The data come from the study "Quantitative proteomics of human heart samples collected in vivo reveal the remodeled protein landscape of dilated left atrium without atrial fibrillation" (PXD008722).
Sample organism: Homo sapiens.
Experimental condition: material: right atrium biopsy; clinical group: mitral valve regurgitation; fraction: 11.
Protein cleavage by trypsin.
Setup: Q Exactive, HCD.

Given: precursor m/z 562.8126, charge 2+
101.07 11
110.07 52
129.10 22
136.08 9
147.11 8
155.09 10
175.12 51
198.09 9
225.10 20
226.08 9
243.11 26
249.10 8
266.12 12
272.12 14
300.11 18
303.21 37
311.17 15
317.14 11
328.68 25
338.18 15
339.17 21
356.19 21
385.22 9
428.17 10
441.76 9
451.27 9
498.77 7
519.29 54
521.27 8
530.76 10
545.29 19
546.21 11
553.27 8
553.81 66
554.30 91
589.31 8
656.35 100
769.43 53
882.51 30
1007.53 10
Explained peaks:
a1	101.07
Imm-H	110.07
y1	175.12
b2-H2O	225.10
b2-NH3	226.08
b2	243.11
y2	303.21
y5²⁺	328.68
b3-H2O	338.18
b3-NH3	339.17
b3	356.19
y6²⁺	385.22
y7²⁺	441.76
b4-H2O	451.27
y4	519.29
prec-H2O²⁺	553.81
prec-NH3²⁺	554.30
b5-NH3	589.31
y5	656.35
y6	769.43
y7	882.51
Top candidate: QNLLHSEKR (confidence 99%)
Modified residues: none | Molecular formula: C47H81N17O15 | Theoretical neutral mass: 1123.6098 Da | Bonds covered: 6 of 8 | Source protein: Protein phosphatase 1 regulatory subunit 12A (PPP1R12A, O14974) | Residues: 287-295 | Organism: Homo sapiens | Stretches of unproven order: Q1-N2, S6-E7